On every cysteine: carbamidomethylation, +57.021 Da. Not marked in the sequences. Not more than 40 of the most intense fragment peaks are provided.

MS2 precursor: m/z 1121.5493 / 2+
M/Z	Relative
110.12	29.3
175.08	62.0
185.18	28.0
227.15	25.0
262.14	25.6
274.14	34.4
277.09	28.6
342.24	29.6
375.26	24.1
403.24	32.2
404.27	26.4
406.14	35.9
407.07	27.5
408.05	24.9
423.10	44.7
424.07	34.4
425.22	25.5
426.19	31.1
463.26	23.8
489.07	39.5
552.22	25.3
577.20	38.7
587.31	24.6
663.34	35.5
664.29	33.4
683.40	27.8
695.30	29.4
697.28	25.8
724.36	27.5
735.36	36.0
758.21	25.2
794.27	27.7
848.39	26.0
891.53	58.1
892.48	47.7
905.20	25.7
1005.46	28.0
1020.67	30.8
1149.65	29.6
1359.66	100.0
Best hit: M[Oxidation]EFSAGLMPLETALTQMLSR
Est. probability: 0.90
Close rivals: MEFSAGLM[Oxidation]PLETALTQMLSR (0.10)
Too few site-determining ions to place the modification firmly.
Chemical formula: C96H160N24O31S3; Calculated monoisotopic mass: 2241.0843 Da; Error: -0.1 ppm; Cleavages seen: 9 of 19; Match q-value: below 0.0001; Residues the ladder does not order: M1-E2, F3-M8, P9-L10, T12-A13, T15-M17
Annotated peaks for the first candidate: 175.08 = y1, 262.14 = y2, 277.09 = b2, 375.26 = y3, 406.14 = b3-H2O, 724.36 = a7, 735.36 = y6, 848.39 = y7, 1020.67 = y9, 1149.65 = y10, 1359.66 = y12

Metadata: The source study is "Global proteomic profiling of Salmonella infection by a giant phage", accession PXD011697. The sample derives from Salmonella phage SPN3US. Experimental condition: material: cells; medium: M9CA medium with glucose. Protein cleavage by trypsin. The instrument used was Orbitrap Fusion Lumos. MS2 resolution: low (0.5 m/z tolerance).